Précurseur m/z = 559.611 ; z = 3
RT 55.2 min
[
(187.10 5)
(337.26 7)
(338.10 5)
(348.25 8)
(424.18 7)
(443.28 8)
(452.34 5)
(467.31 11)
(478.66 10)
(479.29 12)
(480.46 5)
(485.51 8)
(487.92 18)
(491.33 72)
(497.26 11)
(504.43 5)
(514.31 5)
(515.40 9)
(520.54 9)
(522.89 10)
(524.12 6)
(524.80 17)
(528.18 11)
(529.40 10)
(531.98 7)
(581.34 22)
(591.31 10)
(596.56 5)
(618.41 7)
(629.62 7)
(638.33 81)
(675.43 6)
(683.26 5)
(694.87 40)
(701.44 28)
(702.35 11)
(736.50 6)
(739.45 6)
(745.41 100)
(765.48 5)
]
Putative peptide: GETLNIDDNLSDNKK selected as M+1 (99%)
Mods: none
Chemical formula: C68H114N20O29
Calculated mass: 1674.8061 Da
Precursor neutral mass: 1675.811 Da (M+1 peak)
Order not fixed by the main ion series: G1-E2, D8-L10, D12-N13
Peak assignments: 187.10: b2; 467.31: y8²⁺; 497.26: b5-H2O or y13³⁺; 504.43: y4; 515.40: b5; 524.80: y9²⁺; 581.34: y10²⁺; 591.31: y5; 638.33: y11²⁺; 694.87: y12²⁺; 701.44: b13²⁺; 745.41: y13²⁺; 765.48: b14²⁺

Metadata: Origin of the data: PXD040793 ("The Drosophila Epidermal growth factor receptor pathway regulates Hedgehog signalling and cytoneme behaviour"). Derived from Drosophila melanogaster. Sample details: material: whole larvae; genotype: act-Gal4, Gal80ts > UAS-Ihog-RFP; treatment: RFP-Trap pull-down of Ihog-RFP; time: 18 h transgene expression; extract: RFP-Trap immunoprecipitate. Digest: trypsin. Fragmentation by CID; spectra measured on LTQ Orbitrap Velos. Fragment masses are of low resolution, good to about 0.5 m/z.